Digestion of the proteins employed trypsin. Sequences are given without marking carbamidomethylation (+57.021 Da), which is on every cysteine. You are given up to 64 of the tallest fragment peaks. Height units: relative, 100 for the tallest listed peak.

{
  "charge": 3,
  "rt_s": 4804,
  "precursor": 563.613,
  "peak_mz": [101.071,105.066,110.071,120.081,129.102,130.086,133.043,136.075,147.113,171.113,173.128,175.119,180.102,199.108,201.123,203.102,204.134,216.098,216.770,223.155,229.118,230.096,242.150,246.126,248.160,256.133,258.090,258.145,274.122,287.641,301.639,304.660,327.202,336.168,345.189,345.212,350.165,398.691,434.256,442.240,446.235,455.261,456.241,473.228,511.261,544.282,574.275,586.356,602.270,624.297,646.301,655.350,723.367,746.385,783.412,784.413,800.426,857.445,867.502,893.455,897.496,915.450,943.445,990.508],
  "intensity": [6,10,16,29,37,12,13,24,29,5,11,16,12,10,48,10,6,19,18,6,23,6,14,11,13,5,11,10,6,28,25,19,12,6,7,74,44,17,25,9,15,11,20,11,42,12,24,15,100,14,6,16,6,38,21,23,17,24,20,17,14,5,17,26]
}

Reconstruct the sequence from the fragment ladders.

Precursor record: m/z 563.613 | charge 3+ | neutral mass 1687.817 Da.

y ladder, read from the C-terminal end, beginning with water plus a proton (19.018):
y1 147.113: +128.095 = K
y2 248.160: +101.047 = T
y3 345.212: +97.052 = P
y5 586.356: +241.144 = a mass that would fit L/I + Q
y6 746.385: +160.029 = C(+57.02)
y7 893.455: +147.070 = F
y8 990.508: +97.053 = P
Step from the final y ion to the whole peptide (MH+): 698.32 = an unassigned stretch

The b ions, taken from the N-terminus, build up from a proton (1.007):
b? 345.189: +344.182 = an unassigned stretch
b? 442.240: +97.051 = P
b? 602.270: +160.030 = C(+57.02)
b? 943.445: +341.175 = an unassigned stretch

Given the precursor mass, the b ion at 602.270 and the y ion at 990.508 break bonds that are 97.05 apart: P

The steps fix (344.182 Da)PCPPFC(241.144 Da)PTK, where a mass stands for residues that they leave open.

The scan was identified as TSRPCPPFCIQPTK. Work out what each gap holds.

The gap of 344.182 is TSR, calculated 344.181.
The gap of 241.144 is IQ, calculated 241.143.
Calculated mass 1687.817 Da; observed 1687.817 Da.

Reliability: 99%
Peak identities: 101.071 = imm Q, 120.081 = imm F, 129.102 = y1-H2O, 130.086 = y1-NH3, 133.043 = imm C(cam), 147.113 = y1, 171.113 = int. PT-CO, 199.108 = int. PT, 230.096 = int. PC-CO, 242.150 = int. IQ, 246.126 = int. CI-CO, 248.160 = y2, 258.090 = int. PC, 274.122 = int. CI, 301.639 = b5++, 327.202 = y3-H2O, 345.189 = b3, 345.212 = y3, 350.165 = b6++, 398.691 = b7++, 442.240 = b4, 455.261 = y4-H2O, 456.241 = y4-NH3, 544.282 = y9++, 574.275 = a5, 586.356 = y5, 602.270 = b5, 624.297 = y10++, 646.301 = int. PFCIQ, 746.385 = y6, 893.455 = y7, 915.450 = a8, 943.445 = b8, 990.508 = y8